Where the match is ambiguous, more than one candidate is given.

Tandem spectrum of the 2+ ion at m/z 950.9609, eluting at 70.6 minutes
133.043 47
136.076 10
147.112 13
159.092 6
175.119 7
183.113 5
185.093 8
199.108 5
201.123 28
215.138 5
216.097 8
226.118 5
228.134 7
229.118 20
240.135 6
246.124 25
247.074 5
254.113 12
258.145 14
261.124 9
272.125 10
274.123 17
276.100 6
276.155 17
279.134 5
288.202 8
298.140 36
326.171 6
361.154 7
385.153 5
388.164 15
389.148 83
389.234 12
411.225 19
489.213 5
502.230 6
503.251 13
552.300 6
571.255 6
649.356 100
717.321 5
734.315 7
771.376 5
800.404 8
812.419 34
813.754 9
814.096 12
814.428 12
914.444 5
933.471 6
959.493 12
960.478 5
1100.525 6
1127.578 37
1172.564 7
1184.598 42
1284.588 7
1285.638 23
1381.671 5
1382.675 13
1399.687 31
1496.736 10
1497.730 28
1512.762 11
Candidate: DIC(+57.02)INTGPAFYPYIEK (prob. 0.99)
Elemental formula: C88H129N19O26S
Precursor error: -0.2 ppm
Matched intensity: 68%
Bonds covered: 13 of 15
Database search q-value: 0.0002
Protein match: Importin N-terminal domain-containing protein (PSYICH_LOCUS9995, A0A9P0GE21)
Taxon: Psylliodes chrysocephalus
Assignments:
Imm-C(cam) 133.043
Imm-Y 136.076
y1 147.112
a2 201.123
int. NT 216.097
int. GPA 226.118
int. IN 228.134
b2 229.118
y2-H2O 258.145
int. YP 261.124
int. IC(+57.02) 274.123
y2 276.155
a3 361.154
int. C(+57.02)IN 388.164
b3 389.148
y3 389.234
int. C(+57.02)INT 489.213
b4 502.230
int. PYIE 503.251
y4 552.300
int. FYPY 571.255
y5 649.356
b6 717.321
y6 812.419
y7 959.493
y9 1127.578
y10 1184.598
y11 1285.638
y12-H2O 1381.671
y12-NH3 1382.675
y12 1399.687
y13 1512.762

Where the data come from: Sample: Psylliodes chrysocephalus. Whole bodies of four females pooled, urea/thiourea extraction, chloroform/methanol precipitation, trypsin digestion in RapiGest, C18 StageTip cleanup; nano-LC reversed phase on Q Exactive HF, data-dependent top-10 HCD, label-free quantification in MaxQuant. Sample conditions: material: whole body, adult females (pool of 4). Proteolysis was carried out with trypsin. Fragmentation method: HCD.